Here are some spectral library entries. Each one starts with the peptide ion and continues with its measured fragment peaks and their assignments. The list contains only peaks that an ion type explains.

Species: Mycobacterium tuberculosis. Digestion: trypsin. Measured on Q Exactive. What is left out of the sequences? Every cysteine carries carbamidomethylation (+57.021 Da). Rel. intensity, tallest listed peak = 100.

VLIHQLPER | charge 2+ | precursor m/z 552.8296
779.422(100.0) = y6
642.362(98.3) = y5
514.303(55.8) = y4
213.160(60.2) = b2
185.164(69.6) = a2
Estimated probability: 99%

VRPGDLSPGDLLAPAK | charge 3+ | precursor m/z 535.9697
784.444(26.5) = y8
725.401(44.8) = b7
707.391(38.0) = b7-18
697.399(30.5) = a7
638.360(43.0) = b6
525.281(100.0) = b5
499.323(16.5) = y5
386.241(35.5) = y4
383.195(26.4) = int. PGDL
315.200(77.1) = y3
270.106(58.2) = int. PGD
256.177(25.8) = b2
240.135(17.6) = int. APA
239.151(42.3) = b2-17
201.123(30.8) = y2-17
147.113(49.6) = y1
130.086(26.4) = y1-17
129.102(80.6) = y1-18
Estimated probability: 99%

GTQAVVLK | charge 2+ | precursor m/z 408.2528
657.444(36.4) = y6
529.376(55.8) = y5
458.336(46.3) = y4
359.268(65.6) = y3
299.173(43.5) = int. QAV
270.183(31.9) = int. AVV
269.128(32.4) = b3-18
260.199(100.0) = y2
200.104(37.9) = int. QA
171.113(45.9) = int. AV
159.076(56.6) = b2
147.113(89.5) = y1
143.118(41.4) = int. AV-28
141.065(71.3) = b2-18
Estimated probability: 99%

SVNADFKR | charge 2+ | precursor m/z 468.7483
750.389(42.6) = y6
636.339(15.0) = y5
565.314(14.2) = y4
450.279(13.1) = y3
187.107(18.2) = b2
175.120(22.4) = y1
159.112(100.0) = a2
158.091(16.3) = y1-17
Estimated probability: 99%